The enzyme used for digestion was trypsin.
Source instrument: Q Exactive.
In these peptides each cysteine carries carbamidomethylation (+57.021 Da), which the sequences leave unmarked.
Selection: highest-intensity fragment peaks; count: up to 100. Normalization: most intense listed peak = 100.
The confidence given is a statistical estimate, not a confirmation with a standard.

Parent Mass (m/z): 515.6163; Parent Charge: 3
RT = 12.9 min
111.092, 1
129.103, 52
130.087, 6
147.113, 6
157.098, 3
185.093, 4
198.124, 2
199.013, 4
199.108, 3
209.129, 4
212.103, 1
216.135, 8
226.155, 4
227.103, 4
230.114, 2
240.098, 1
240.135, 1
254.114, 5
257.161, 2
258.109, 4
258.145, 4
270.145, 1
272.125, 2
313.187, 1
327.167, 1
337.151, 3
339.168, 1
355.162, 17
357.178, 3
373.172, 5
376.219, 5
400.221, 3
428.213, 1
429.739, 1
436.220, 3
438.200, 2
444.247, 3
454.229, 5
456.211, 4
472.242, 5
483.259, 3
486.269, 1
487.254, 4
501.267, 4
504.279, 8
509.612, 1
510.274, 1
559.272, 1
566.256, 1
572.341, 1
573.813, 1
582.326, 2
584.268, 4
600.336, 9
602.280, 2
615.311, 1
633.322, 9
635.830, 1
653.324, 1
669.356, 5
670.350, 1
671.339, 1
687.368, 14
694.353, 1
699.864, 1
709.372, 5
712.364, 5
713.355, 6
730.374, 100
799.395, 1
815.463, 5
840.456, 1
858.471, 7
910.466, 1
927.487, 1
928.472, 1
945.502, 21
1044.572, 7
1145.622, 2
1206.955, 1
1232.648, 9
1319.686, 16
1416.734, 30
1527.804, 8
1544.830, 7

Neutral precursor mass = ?
That works out to 1543.827 Da: (m/z − 1.00728) × 3.

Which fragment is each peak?
129.103 -> y1-H2O | 130.087 -> y1-NH3 | 147.113 -> y1 | 157.098 -> b3^2 | 185.093 -> internal PS | 198.124 -> internal SK-H2O | 199.108 -> internal PE-CO | 209.129 -> b2-NH3 | 212.103 -> internal QT-H2O | 216.135 -> internal SK | 226.155 -> b2 | 227.103 -> internal PE | 230.114 -> internal QT | 240.098 -> internal EQ-H2O | 254.114 -> internal PSS-H2O | 257.161 -> y2-H2O | 258.109 -> internal EQ | 258.145 -> y2-NH3 | 272.125 -> internal PSS | 313.187 -> b3 | 337.151 -> internal PEQ-H2O | 355.162 -> internal PEQ | 357.178 -> y6-NH3^2 | 373.172 -> internal PSST | 376.219 -> y3 | 400.221 -> b4 | 429.739 -> y7^2 | 456.211 -> internal PEQT | 472.242 -> internal PSSTV | 483.259 -> b5-H2O | 486.269 -> y4-H2O | 487.254 -> y4-NH3 | 501.267 -> b5 | 504.279 -> y4 | 509.612 -> p-H2O^3 | 559.272 -> internal PSSTVS | 572.341 -> a6 | 582.326 -> b6-H2O | 584.268 -> internal PEQTQ | 600.336 -> b6 | 615.311 -> y5-H2O | 633.322 -> y5 | 669.356 -> b7-H2O | 687.368 -> b7 | 699.864 -> b13^2 | 712.364 -> y6-H2O | 713.355 -> y6-NH3 | 730.374 -> y6 | 815.463 -> b8 | 840.456 -> y7-H2O | 858.471 -> y7 | 927.487 -> y8-H2O | 928.472 -> y8-NH3 | 945.502 -> y8 | 1044.572 -> y9 | 1145.622 -> y10 | 1232.648 -> y11 | 1319.686 -> y12 | 1416.734 -> y13 | 1544.830 -> p

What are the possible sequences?
KPSSTVSKPEQTQK
Reliability: 0.99

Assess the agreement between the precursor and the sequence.
Error in ppm: +4.2 (calculated m/z 515.6141).

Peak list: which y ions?
y1, y3, y4, y5, y6, y7, y8, y9, y10, y11, y12 and y13.

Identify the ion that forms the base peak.
m/z 730.374 = y6; the last 6 residues (PEQTQK), charge 1+.

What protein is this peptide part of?
GerMN domain-containing protein (TPHV1_150047, A0A0B7GW23, Treponema phagedenis), residues 145 to 158; the same sequence is also encoded elsewhere (other genes: 1).